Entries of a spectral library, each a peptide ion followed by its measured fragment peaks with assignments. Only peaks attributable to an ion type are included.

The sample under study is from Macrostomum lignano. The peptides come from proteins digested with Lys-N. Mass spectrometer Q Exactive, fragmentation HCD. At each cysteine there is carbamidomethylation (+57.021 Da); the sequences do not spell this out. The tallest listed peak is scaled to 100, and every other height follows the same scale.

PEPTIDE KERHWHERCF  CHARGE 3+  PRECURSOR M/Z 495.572
(102.06, 23) = imm E
(110.07, 100) = imm H
(112.09, 14) = imm R-NH3
(120.08, 39) = imm F
(133.04, 17) = imm C(cam)
(159.09, 46) = imm W
(240.13, 16) = b(2)-H2O
(276.16, 12) = b(4)^2+
(374.66, 45) = y(5)^2+
(437.73, 12) = b(6)^2+
(459.19, 15) = y(6)-NH3^2+
(467.70, 9) = y(6)^2+
(482.22, 12) = y(3)
(489.90, 63) = parent-NH3^3+
(523.31, 9) = a(4)
(534.28, 16) = b(4)-NH3
(551.31, 11) = b(4)
(611.26, 51) = y(4)
(614.29, 15) = y(8)^2+
(670.30, 12) = y(9)-NH3^2+
(678.80, 48) = y(9)^2+
(748.32, 43) = y(5)
(934.40, 10) = y(6)
Probability: 99%

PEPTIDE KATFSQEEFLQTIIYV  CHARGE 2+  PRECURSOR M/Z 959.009
(101.07, 23) = imm Q
(102.06, 10) = imm E
(120.08, 73) = imm F
(136.08, 100) = imm Y
(187.14, 14) = int. TI-CO
(199.18, 9) = int. II-CO
(200.14, 7) = b(2)
(212.10, 69) = int. QT-H2O
(215.14, 20) = int. TI
(216.10, 7) = int. SQ
(227.18, 8) = int. II
(230.11, 17) = int. QT
(233.16, 7) = int. FL-CO
(242.15, 20) = int. LQ
(249.16, 39) = int. IY-CO
(261.16, 7) = int. FL
(277.15, 31) = int. IY
(281.15, 64) = y(2)
(325.19, 34) = int. LQT-H2O
(328.22, 7) = int. TII
(343.20, 15) = int. LQT
(448.26, 10) = b(4)
(461.22, 7) = b(8)^2+
(534.76, 16) = b(9)^2+
(535.29, 6) = b(5)
(591.30, 14) = b(10)^2+
(655.33, 10) = b(11)^2+
(663.35, 7) = b(6)
(696.84, 63) = b(12)-H2O^2+
(705.85, 37) = b(12)^2+
(792.39, 10) = b(7)
(921.43, 29) = b(8)
(1068.50, 65) = b(9)
(1163.56, 7) = b(10)-H2O
(1181.58, 61) = b(10)
(1309.64, 12) = b(11)
(1392.68, 25) = b(12)-H2O
(1410.69, 11) = b(12)
(1506.75, 7) = b(13)-NH3
(1523.76, 7) = b(13)
Probability: 99%

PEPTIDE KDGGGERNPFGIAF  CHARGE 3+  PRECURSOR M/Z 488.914
(102.06, 14) = imm E
(120.08, 100) = imm F
(143.12, 6) = int. GI-CO
(166.09, 67) = y(1)
(171.11, 3) = int. GI
(226.12, 3) = b(2)-H2O
(237.12, 16) = y(2)
(244.13, 4) = b(2)
(407.69, 7) = b(8)^2+
(456.22, 3) = b(9)^2+
(529.76, 3) = b(10)^2+
(549.26, 3) = b(11)-H2O^2+
(549.75, 3) = b(11)-NH3^2+
(558.27, 21) = b(11)^2+
(614.81, 5) = b(12)^2+
(1115.52, 9) = b(11)
Probability: 99%

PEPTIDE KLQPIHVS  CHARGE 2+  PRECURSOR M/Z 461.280
(101.07, 6) = imm Q
(101.11, 5) = a(1)
(106.05, 4) = y(1)
(110.07, 100) = imm H
(205.12, 9) = y(2)
(209.14, 7) = int. HV-CO
(224.18, 5) = b(2)-H2O
(225.16, 3) = b(2)-NH3
(237.14, 14) = int. HV
(242.15, 6) = int. LQ
(242.19, 6) = b(2)
(251.15, 5) = int. IH
(339.20, 4) = int. LQP
(342.18, 18) = y(3)
(348.20, 16) = int. PIH
(350.71, 5) = b(6)-NH3^2+
(352.23, 10) = b(3)-H2O
(353.22, 5) = b(3)-NH3
(359.22, 25) = b(6)^2+
(370.25, 10) = b(3)
(447.27, 7) = int. PIHV
(552.32, 13) = y(5)
(552.39, 3) = a(5)
(563.36, 6) = b(5)-NH3
(580.38, 28) = b(5)
(662.36, 7) = y(6)-H2O
(663.35, 8) = y(6)-NH3
(689.45, 3) = a(6)
(717.44, 15) = b(6)
Probability: 99%

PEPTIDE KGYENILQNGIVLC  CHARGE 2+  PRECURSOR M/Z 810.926
(101.07, 3) = imm Q
(102.06, 3) = imm E
(133.04, 10) = imm C(cam)
(136.08, 5) = imm Y
(143.12, 2) = int. GI-CO
(171.11, 2) = int. GI
(172.07, 4) = int. NG
(179.05, 100) = y(1)
(185.17, 8) = int. IV-CO
(213.16, 6) = int. IV
(242.15, 3) = int. LQ
(244.09, 3) = int. EN
(270.18, 4) = int. GIV
(285.16, 5) = int. NGI
(292.13, 59) = y(2)
(300.13, 3) = int. QNG
(391.20, 6) = y(3)
(413.21, 3) = int. LQNG
(478.23, 2) = b(4)
(530.78, 4) = b(9)^2+
(550.77, 3) = b(10)-NH3^2+
(559.29, 31) = b(10)^2+
(575.25, 3) = b(5)-NH3
(677.36, 5) = a(6)
(688.33, 2) = b(6)-NH3
(705.36, 11) = b(6)
(818.44, 11) = b(7)
(946.50, 8) = b(8)
(1060.54, 3) = b(9)
(1100.54, 4) = b(10)-NH3
(1117.57, 23) = b(10)
(1202.65, 4) = a(11)
(1213.62, 4) = b(11)-NH3
(1230.65, 13) = b(11)
(1312.69, 3) = b(12)-NH3
(1329.72, 7) = b(12)
Probability: 99%